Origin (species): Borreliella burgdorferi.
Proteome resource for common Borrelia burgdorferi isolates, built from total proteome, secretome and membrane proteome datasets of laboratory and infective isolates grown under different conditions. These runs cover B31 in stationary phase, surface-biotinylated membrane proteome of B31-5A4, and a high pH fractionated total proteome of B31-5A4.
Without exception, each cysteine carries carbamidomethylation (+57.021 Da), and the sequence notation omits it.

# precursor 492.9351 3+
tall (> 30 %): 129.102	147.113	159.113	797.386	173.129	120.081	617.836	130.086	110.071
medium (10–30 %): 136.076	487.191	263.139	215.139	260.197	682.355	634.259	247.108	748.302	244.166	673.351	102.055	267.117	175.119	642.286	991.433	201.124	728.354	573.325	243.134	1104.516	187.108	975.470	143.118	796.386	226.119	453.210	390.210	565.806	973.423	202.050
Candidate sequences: unassigned
Precursor neutral mass: 1475.783 Da